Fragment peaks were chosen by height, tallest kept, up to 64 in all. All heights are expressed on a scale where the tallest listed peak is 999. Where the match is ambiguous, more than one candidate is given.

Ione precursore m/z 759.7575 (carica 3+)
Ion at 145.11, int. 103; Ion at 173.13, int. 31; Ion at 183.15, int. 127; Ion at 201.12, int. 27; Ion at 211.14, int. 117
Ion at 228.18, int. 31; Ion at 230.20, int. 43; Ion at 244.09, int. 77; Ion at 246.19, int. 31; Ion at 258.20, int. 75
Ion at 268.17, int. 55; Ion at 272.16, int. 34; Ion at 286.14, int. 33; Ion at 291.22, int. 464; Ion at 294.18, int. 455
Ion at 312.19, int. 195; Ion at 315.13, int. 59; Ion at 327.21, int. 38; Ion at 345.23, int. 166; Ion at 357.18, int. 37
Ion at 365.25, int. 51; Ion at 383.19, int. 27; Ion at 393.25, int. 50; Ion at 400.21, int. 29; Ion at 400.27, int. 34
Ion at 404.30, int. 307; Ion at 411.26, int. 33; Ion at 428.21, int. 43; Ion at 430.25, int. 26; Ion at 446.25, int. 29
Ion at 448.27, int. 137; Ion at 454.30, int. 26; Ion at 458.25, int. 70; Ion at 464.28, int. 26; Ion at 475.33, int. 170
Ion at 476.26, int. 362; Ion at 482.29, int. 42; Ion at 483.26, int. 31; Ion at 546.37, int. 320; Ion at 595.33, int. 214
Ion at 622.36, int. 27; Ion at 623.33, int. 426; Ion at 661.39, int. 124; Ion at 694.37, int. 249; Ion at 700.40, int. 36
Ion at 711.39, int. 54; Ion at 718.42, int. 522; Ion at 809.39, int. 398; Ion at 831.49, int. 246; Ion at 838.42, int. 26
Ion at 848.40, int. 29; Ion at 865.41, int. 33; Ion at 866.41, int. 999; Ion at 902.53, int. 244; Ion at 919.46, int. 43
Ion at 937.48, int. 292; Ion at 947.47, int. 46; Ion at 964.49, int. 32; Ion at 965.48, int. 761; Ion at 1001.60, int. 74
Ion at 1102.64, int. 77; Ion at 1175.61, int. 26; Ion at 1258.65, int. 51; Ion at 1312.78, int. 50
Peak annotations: internal TV = 201.12, internal PL = 211.14, a1 = 230.20, b1 = 258.20, internal TVA = 272.16, y1 = 291.22, internal PLT-H2O = 294.18, internal PLT = 312.19, internal GDAA = 315.13, b2-H2O = 327.21, b2 = 345.23, internal ALGD = 357.18, y2 = 404.30, internal VPLT = 411.26, a3 = 448.27, b3-H2O = 458.25, y3 = 475.33, b3 = 476.26, internal PLTVA = 482.29, y4 = 546.37, a4 = 595.33, b4 = 623.33, y5 = 661.39, b5 = 694.37, y6-H2O = 700.40, y6 = 718.42, b6 = 809.39, y7 = 831.49, a7 = 838.42, b7-H2O = 848.40, b7 = 866.41, y8 = 902.53, a8 = 937.48, b8-H2O = 947.47, b8 = 965.48, y9 = 1001.60, y10 = 1102.64, b10 = 1175.61, b11-H2O = 1258.65, y12 = 1312.78
Proposed peptide: (+144.10)-ISMFADGVPLTVALGDAALK(+144.10)
Estimated confidence: secure, 99%
Calculated mass: 2276.2694 Da
Share of listed intensity explained: 88%
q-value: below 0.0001
Protein's organism: Acidithiobacillus ferrooxidans
Neutral mass: 2276.251 Da

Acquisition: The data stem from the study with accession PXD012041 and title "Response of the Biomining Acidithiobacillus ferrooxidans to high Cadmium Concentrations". Source organism: Acidithiobacillus ferrooxidans ATCC 53993. Protease: trypsin. Instrument: TripleTOF 5600.